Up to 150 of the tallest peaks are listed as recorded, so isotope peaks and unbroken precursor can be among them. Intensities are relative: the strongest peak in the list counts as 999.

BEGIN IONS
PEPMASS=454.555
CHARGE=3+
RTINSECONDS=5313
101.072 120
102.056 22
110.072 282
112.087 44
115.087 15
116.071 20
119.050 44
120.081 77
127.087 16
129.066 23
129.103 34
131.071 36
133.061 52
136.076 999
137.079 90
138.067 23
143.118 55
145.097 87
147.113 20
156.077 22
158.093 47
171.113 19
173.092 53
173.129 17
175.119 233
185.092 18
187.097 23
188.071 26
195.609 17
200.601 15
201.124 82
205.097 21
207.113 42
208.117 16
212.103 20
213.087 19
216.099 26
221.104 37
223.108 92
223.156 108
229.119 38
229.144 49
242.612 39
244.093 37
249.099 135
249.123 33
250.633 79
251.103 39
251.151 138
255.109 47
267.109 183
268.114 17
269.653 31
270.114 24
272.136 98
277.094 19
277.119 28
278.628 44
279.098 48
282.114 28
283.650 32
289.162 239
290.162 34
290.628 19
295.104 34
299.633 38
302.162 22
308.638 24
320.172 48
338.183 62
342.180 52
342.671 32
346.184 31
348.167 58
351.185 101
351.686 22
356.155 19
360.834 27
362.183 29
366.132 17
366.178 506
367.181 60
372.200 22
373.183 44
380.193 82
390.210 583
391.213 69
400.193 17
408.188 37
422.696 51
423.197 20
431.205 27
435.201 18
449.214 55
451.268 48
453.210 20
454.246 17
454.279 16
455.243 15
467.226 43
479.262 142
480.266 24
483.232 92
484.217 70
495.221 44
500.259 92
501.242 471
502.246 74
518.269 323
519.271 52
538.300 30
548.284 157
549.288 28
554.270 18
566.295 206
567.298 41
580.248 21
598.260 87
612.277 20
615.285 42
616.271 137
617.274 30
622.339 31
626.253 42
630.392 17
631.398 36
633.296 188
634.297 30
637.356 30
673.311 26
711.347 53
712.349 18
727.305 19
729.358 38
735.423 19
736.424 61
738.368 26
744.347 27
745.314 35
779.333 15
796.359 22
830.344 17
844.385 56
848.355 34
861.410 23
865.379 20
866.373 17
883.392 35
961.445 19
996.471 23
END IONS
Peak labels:
y1+ +R: 175.119
y2+ +N: 289.162
y3+ +T: 390.210
y3++: 195.609
y4+ +Q: 518.269
y5+ +D: 633.296
y6+ +Y: 796.359
y7+ +S: 883.392
y8+ +I: 996.471
b2+ +VE: 229.119
b3+ +H: 366.178
b4+ +I: 479.262
b5+ +S: 566.295
b5++: 283.650
b6+ +Y: 729.358
b7+ +D: 844.385
b7++: 422.696
y1-NH3+: 158.093
y2-NH3+: 272.136
y3-H2O+: 372.200
y3-NH3+: 373.183
y3-NH3++: 187.097
y4-H2O+: 500.259
y4-NH3+: 501.242
y4-H2O++: 250.633
y5-H2O+: 615.285
y5-NH3+: 616.271
y5-NH3++: 308.638
y6-NH3+: 779.333
y7-H2O+: 865.379
b3-H2O+: 348.167
b5-H2O+: 548.284
b6-H2O+: 711.347
a2+: 201.124
a3+: 338.183
a4+: 451.268
a5+: 538.300
internal TN: 216.099
internal SY-CO: 223.108
internal HI-CO: 223.156
internal DQ: 244.093
internal EH-H2O: 249.099
internal SY: 251.103
internal HI: 251.151
internal EH: 267.109
internal YD: 279.098
internal EHI-H2O: 362.183
internal SYD: 366.132
internal EHI: 380.193
internal EHIS: 467.226
imm(Q): 101.072
imm(E): 102.056
imm(H): 110.072
imm(R-NH3): 112.087
imm(Y): 136.076
imm(Y) isotope: 137.079
internal EH isotope: 268.114
b3+ isotope: 367.181
y3+ isotope: 391.213
b7++ isotope: 423.197
b4+ isotope: 480.266
y4-NH3+ isotope: 502.246
y4+ isotope: 519.271
b5-H2O+ isotope: 549.288
b5+ isotope: 567.298
y5-NH3+ isotope: 617.274
y5+ isotope: 634.297
b6-H2O+ isotope: 712.349
Sequences that fit:
#1 VEHISYDQTNR - 0.99
PTMs: none | Formula: C57H88N18O21 | Share of listed intensity explained: 73% | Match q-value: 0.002 | Protein match: Putative Iron(III) dicitrate transport protein FecA (NITINOP_1884, A0A0S4KUJ1) | Taxon: Candidatus Nitrospira | Neutral mass: 1360.643 Da | Order not fixed by the main ion series: V1-E2

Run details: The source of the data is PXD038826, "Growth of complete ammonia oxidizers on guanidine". The sample material stems from Candidatus Nitrospira inopinata. Proteins were proteolysed with trypsin. Fragmentation was carried out by HCD, with Q Exactive HF as the instrument.